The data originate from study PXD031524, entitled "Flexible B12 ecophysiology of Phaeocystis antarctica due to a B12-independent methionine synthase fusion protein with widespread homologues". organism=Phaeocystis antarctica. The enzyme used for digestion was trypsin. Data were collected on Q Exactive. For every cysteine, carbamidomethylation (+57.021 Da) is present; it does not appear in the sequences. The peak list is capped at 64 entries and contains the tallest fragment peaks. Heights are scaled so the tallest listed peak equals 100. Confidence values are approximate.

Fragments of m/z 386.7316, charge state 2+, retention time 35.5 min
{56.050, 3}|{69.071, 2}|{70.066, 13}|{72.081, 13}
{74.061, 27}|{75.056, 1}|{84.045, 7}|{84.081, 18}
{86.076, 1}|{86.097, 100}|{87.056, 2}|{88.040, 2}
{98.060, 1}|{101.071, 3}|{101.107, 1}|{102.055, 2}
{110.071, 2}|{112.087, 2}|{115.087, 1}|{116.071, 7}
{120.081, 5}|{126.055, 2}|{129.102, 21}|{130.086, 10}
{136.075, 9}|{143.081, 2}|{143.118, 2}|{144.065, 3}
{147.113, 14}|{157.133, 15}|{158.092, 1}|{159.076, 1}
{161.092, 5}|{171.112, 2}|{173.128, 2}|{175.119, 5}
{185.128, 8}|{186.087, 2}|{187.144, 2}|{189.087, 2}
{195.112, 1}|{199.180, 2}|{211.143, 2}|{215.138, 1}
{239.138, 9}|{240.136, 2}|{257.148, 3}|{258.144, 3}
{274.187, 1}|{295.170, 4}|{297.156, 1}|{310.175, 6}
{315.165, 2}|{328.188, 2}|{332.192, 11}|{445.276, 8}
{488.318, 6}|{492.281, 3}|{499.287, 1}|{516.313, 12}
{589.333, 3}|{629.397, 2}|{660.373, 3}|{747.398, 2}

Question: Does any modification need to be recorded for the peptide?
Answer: Yes. To report: acetylation on the N-terminus.

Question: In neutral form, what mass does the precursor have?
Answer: 771.449 Da, the result of (m/z minus 1.00728) times 2.

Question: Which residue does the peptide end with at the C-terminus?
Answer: K, that is, lysine.

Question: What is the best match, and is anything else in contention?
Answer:
  (ac)-TIAIGQK - confident

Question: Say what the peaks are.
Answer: imm L/I (86.097), imm T (74.061), y1-H2O (129.102), imm K-NH3 (84.081), int. IA-CO (157.133), y1 (147.113), y5 (516.313), y3 (332.192), y1-NH3 (130.086), b2-H2O (239.138), int. IA (185.128), y4 (445.276), a1 (116.071), imm Q-NH3 (84.045), b3-H2O (310.175), b1 (144.065), imm Q (101.071), y2-NH3 (258.144), b2 (257.148), b3 (328.188), int. GQ (186.087), y3-NH3 (315.165), int. IG-CO (143.118), y6 (629.397), int. IG (171.112), int. GQ-CO (158.092), imm K (101.107), y5-NH3 (499.287)

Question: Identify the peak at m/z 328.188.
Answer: m/z 328.188 is b3: the first 3 residues (TIA), charge 1+.

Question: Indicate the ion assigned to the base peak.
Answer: The signal at m/z 86.097 is annotated imm L/I: the immonium ion of leucine or isoleucine.

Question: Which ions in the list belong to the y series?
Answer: y1, y3, y4, y5 and y6.